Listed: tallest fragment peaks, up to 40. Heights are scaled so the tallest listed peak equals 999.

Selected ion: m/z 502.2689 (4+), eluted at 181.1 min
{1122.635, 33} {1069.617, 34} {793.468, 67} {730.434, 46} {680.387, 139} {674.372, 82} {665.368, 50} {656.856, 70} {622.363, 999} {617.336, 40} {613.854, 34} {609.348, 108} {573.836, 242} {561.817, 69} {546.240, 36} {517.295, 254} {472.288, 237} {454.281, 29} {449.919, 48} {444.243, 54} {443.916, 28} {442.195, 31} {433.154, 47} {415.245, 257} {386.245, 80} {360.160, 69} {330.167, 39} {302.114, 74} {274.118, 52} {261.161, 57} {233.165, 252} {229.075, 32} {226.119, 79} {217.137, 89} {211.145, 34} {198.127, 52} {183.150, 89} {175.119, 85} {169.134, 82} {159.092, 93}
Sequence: IMDWLPQTDLLAHPSIR 99%
Modified residues: none
Precursor mass error: +0.5 ppm
Share of listed intensity explained: 32%
Cleavages seen: 9 of 16
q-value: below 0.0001
Protein's organism: Mus musculus
Stretches of unproven order: I1-D3, P6-Q7, T8-L10, P14-I16
Peak assignments:
m/z 159.092: immonium W
m/z 175.119: y1
m/z 217.137: a2
m/z 330.167: TDL internal
m/z 360.160: b3
m/z 433.154: MDW internal
m/z 442.195: PQTD internal
m/z 449.919: y12^3
m/z 454.281: y4-H2O
m/z 472.288: y4
m/z 546.240: b4
m/z 561.817: y10^2
m/z 609.348: y5
m/z 617.336: y11-NH3^2
m/z 665.368: y12-H2O^2
m/z 674.372: y12^2
m/z 680.387: y6
m/z 793.468: y7
m/z 1122.635: y10

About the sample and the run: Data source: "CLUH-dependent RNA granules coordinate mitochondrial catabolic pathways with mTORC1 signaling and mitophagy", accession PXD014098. The sample is from Mus musculus. Experimental condition: material: primary hepatocytes; genotype: liver-specific Cluh knockout. The digest was prepared with trypsin. The measurements used Q Exactive as the mass spectrometer and HCD for fragmentation.